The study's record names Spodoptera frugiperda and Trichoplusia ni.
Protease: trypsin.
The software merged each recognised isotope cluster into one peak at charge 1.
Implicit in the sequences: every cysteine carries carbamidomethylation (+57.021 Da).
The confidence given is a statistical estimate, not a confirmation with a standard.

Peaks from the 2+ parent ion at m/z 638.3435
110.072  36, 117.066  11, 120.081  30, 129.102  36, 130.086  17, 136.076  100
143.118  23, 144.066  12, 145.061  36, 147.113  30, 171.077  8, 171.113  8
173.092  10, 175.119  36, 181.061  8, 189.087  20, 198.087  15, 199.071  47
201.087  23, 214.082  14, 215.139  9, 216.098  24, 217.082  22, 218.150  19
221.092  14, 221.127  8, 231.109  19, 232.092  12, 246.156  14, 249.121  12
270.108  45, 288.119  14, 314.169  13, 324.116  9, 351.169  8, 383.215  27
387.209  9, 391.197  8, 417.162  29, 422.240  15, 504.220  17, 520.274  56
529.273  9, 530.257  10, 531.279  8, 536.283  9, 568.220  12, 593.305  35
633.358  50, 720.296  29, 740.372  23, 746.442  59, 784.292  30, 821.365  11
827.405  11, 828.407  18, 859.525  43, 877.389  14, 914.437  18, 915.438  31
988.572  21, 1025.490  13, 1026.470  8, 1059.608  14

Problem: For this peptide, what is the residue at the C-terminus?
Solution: Arginine (R)

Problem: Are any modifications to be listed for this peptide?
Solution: No modification to report.

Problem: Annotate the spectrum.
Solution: imm. H = 110.072; y1+ = 175.119; a2+ = 189.087; b2-H2O+ = 199.071; b2+ = 217.082; y2+ = 246.156; b3-H2O+ = 270.108; b3+ = 288.119; internal-AEL = 314.169; y3+ = 383.215; b4+ = 417.162; y4+ = 520.274; y5+ = 633.358; y6+ = 746.442; y7+ = 859.525; y8+ = 988.572; y9+ = 1059.608

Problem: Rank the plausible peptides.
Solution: DTAELLIHHAR (99%)

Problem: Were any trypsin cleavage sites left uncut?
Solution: None present.

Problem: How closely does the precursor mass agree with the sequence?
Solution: Compared with the calculated m/z (638.3438), the error amounts to -0.5 ppm.

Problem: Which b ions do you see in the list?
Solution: b2, b3 and b4.

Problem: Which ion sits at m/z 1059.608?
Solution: The m/z 1059.608 peak is y9+, meaning the last 9 residues (AELLIHHAR), charge 1+.